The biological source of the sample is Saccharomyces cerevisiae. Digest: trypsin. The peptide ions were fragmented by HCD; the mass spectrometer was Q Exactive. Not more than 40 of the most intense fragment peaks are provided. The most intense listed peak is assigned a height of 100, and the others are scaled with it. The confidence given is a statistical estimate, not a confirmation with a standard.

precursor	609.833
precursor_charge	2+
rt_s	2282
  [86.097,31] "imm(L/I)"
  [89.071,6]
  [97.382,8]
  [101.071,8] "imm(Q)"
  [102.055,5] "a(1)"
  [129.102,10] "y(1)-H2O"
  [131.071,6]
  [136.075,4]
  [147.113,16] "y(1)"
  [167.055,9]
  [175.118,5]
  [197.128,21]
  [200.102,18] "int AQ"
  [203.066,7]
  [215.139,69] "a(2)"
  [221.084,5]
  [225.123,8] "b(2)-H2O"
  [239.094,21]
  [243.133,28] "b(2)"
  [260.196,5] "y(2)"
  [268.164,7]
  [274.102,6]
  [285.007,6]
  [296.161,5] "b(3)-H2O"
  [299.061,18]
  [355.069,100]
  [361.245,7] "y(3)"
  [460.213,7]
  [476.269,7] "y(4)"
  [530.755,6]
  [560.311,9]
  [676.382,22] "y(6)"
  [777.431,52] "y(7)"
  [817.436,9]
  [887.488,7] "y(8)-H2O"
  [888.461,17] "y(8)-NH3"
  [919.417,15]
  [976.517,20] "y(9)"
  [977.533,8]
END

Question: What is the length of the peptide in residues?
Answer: Its length is 11 residues.

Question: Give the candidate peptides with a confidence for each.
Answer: ELAQTSIDTLK [99%]

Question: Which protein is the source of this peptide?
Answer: U1 small nuclear ribonucleoprotein C (YHC1, Q05900), residues 96 to 106.